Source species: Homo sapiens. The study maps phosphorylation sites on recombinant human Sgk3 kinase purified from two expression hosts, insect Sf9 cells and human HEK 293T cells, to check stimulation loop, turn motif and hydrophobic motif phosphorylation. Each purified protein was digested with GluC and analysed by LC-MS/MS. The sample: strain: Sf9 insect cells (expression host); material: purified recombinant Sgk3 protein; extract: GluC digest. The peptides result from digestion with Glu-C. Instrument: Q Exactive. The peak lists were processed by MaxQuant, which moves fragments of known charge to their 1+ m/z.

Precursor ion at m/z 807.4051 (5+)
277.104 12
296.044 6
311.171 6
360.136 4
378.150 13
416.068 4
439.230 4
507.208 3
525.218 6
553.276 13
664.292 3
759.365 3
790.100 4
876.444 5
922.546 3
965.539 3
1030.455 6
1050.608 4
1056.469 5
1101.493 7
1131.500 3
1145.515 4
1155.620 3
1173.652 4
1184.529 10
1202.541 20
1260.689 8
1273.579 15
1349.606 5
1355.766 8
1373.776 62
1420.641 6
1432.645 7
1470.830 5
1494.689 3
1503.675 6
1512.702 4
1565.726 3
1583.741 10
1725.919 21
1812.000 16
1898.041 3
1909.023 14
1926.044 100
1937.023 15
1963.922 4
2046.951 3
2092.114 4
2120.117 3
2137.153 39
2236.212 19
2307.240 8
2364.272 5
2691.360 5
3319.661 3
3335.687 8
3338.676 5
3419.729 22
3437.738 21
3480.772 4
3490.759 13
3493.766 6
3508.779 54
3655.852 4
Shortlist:
1. SLSW[Trp->Kynurenin]ADLVQKKIPPPFNPNVAGPDDIRNFDTAFTEE - very low
Measured neutral mass: 4031.989 Da
Annotation:
277.104 12 y2
296.044 6 ?
311.171 6 int PNV
360.136 4 y3-H2O
378.150 13 y3
416.068 4 ?
439.230 4 int PPPF
507.208 3 y4-H2O
525.218 6 y4
553.276 13 int PPPFN
664.292 3 b6
759.365 3 b7-H2O
790.100 4 ?
876.444 5 b8
922.546 3 ?
965.539 3 ?
1030.455 6 ?
1050.608 4 ?
1056.469 5 ?
1101.493 7 ?
1131.500 3 ?
1145.515 4 ?
1155.620 3 ?
1173.652 4 ?
1184.529 10 ?
1202.541 20 ?
1260.689 8 b11
1273.579 15 y23-NH3 2+
1349.606 5 ?
1355.766 8 b12-H2O
1373.776 62 b12
1420.641 6 ?
1432.645 7 ?
1470.830 5 b13
1494.689 3 ?
1503.675 6 ?
1512.702 4 ?
1565.726 3 ?
1583.741 10 ?
1725.919 21 ?
1812.000 16 b16
1898.041 3 a17
1909.023 14 b17-NH3
1926.044 100 b17
1937.023 15 ?
1963.922 4 ?
2046.951 3 ?
2092.114 4 ?
2120.117 3 b19-NH3
2137.153 39 b19
2236.212 19 b20
2307.240 8 b21
2364.272 5 b22
2691.360 5 b25
3319.661 3 b30-NH3
3335.687 8 ?
3338.676 5 ?
3419.729 22 b31-H2O
3437.738 21 b31
3480.772 4 a32
3490.759 13 b32-H2O
3493.766 6 ?
3508.779 54 b32
3655.852 4 b33